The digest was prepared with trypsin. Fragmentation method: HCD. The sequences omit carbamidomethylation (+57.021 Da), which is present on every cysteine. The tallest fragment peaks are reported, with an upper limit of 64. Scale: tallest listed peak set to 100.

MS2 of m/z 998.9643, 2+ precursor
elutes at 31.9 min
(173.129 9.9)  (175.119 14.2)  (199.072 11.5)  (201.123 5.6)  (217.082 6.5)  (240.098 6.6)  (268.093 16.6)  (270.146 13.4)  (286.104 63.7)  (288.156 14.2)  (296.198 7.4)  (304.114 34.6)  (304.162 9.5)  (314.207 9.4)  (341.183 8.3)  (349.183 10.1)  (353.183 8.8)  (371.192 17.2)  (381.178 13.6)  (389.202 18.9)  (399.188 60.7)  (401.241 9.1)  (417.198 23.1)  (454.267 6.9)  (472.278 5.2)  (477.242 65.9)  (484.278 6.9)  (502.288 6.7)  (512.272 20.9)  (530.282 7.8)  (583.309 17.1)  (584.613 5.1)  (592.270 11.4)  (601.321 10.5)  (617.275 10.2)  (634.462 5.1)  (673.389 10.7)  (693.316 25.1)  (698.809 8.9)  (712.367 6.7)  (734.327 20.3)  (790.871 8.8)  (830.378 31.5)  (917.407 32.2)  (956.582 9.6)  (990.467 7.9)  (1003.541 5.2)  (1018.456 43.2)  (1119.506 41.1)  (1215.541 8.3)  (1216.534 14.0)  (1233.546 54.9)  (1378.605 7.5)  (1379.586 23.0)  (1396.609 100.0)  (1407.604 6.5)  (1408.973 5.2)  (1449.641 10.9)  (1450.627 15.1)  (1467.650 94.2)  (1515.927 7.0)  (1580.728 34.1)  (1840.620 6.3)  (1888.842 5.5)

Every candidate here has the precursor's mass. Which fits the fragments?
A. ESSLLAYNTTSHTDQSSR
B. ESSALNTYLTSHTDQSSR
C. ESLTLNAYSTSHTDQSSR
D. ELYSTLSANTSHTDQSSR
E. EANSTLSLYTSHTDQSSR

A; ESSLLAYNTTSHTDQSSR. Compare the matched b and y ions: 22 for A, 10 for B, 9 for C, 8 for D and 8 for E.

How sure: confident
Ion assignments:
y1+ 175.119
y3+ 349.183
y4+ 477.242
y5+ 592.270
y6+ 693.316
y7+ 830.378
y8+ 917.407
y9+ 1018.456
y10+ 1119.506
y11+ 1233.546
y11++ 617.275
y12+ 1396.609
y12++ 698.809
y13+ 1467.650
y13++ 734.327
y14+ 1580.728
y14++ 790.871
b2+ 217.082
b3+ 304.114
b4+ 417.198
b5+ 530.282
b6+ 601.321
y11-H2O+ 1215.541
y12-H2O+ 1378.605
y12-NH3+ 1379.586
y13-H2O+ 1449.641
y13-NH3+ 1450.627
b2-H2O+ 199.072
b3-H2O+ 286.104
b4-H2O+ 399.188
b5-H2O+ 512.272
b6-H2O+ 583.309
a4+ 389.202
a5+ 502.288
int SL-CO 173.129
int SL 201.123
int SSL-H2O 270.146
int SSL 288.156
int SLL-H2O 296.198
int SLL 314.207
int SSLL 401.241